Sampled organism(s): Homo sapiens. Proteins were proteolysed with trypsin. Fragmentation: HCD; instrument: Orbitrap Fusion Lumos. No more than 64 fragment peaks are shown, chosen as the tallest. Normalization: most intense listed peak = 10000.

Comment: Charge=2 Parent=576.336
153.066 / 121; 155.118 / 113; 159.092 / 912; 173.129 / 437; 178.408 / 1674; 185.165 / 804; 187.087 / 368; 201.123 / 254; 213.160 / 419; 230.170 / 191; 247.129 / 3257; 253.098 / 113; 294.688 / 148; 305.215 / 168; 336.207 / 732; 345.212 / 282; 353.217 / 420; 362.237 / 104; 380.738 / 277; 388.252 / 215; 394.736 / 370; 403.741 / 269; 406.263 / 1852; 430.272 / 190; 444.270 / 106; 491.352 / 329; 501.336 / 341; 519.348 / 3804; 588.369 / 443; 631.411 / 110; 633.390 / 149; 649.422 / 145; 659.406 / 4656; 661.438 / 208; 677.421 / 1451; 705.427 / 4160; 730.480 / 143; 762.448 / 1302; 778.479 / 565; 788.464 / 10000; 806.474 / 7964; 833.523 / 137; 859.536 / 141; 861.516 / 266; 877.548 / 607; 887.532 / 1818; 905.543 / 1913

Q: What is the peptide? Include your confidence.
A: [TMTpro]-TLWTVLD [firm]

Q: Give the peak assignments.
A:
788.464 → b4-H2O
806.474 → b4
705.427 → b3
519.348 → b2
247.129 → y2
905.543 → b5
406.263 → b1
887.532 → b5-H2O
159.092 → Imm-W
185.165 → VL-CO internal
877.548 → a5
778.479 → a4
173.129 → TV-CO internal
213.160 → VL internal
501.336 → b2-H2O
491.352 → a2
201.123 → TV internal
305.215 → tag ion

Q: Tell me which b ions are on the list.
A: b1, b2, b3, b4 and b5.